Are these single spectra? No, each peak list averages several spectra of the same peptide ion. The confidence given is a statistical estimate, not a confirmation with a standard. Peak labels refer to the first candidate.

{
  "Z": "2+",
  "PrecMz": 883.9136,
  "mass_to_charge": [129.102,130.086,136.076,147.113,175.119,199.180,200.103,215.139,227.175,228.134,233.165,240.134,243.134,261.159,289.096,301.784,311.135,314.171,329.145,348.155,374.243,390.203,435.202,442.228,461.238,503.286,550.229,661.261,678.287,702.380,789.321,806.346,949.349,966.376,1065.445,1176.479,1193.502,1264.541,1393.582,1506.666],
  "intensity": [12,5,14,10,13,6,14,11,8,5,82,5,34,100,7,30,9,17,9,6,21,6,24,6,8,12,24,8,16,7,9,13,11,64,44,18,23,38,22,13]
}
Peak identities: 147.113 is y1 +K, 435.202 is y3 +C(+57.02)Q, 550.229 is y4 +D, 678.287 is y5 +Q, 806.346 is y6 +Q, 966.376 is y7 +C(+57.02), 1065.445 is y8 +V, 1193.502 is y9 +Q, 1264.541 is y10 +A, 1393.582 is y11 +E, 1506.666 is y12 +L, 261.159 is b2 +FL, 374.243 is b3 +L, 503.286 is b4 +E, 702.380 is b6 +AQ, 129.102 is y1-H2O, 130.086 is y1-NH3, 661.261 is y5-NH3, 789.321 is y6-NH3, 949.349 is y7-NH3, 1176.479 is y9-NH3, 233.165 is a2, 199.180 is internal LL-CO, 200.103 is internal AQ, 215.139 is internal LE-CO, 227.175 is internal LL, 228.134 is internal QV, 243.134 is internal LE, 289.096 is internal C(+57.02)Q, 311.135 is internal EAQ-H2O, 314.171 is internal LEA, 329.145 is internal EAQ, 442.228 is internal LEAQ
Ranked matches:
* FLLEAQVC(+57.02)QQDC(+57.02)QK (prob. 99%)
PTMs: carbamidomethylation on C8 and carbamidomethylation on C12; Bonds covered: 11 of 13; From protein: NAD kinase (nadK, P0A7B3); Protein positions: 127-140; Species: Escherichia coli

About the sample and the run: The sample comes from Escherichia coli. Fragmentation used: HCD.